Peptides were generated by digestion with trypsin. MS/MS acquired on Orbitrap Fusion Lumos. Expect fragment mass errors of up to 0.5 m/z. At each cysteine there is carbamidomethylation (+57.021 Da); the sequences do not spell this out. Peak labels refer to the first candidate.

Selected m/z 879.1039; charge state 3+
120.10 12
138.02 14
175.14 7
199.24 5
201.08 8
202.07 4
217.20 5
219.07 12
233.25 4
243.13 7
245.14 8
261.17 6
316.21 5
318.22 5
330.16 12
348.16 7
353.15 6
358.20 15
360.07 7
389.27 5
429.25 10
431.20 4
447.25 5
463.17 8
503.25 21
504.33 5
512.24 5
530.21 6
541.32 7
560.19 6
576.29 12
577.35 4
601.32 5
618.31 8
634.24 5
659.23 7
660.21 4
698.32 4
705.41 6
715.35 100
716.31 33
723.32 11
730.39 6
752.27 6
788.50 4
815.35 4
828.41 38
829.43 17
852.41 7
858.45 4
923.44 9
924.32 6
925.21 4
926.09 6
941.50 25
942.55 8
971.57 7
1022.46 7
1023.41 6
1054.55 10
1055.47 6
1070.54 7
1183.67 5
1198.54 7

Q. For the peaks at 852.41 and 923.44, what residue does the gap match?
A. Delta = 71.03; match: alanine (A) (residue mass 71.04).

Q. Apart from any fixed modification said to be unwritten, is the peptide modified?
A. Yes, record oxidation on M2.

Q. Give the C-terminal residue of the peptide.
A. Arginine, R.

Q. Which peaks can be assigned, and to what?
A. 175.14 is y1, 389.27 is y3, 503.25 is y4, 618.31 is y5, 715.35 is y6, 358.20 is y6++, 828.41 is y7, 941.50 is y8, 1054.55 is y9, 1183.67 is y10, 219.07 is b2, 316.21 is b3, 463.17 is b4, 576.29 is b5, 723.32 is b6, 852.41 is b7, 923.44 is b8, 1022.46 is b9, 601.32 is y5-NH3, 698.32 is y6-NH3, 201.08 is b2-H2O, 705.41 is b6-H2O, 120.10 is F immonium, 504.33 is y4 13C, 577.35 is b5 13C, 716.31 is y6 13C, 829.43 is y7 13C, 924.32 is b8 13C, 942.55 is y8 13C, 1055.47 is y9 13C

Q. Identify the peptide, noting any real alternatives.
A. AM(+15.99)PFLFEAVDDEAELLLPDNLTR [secure]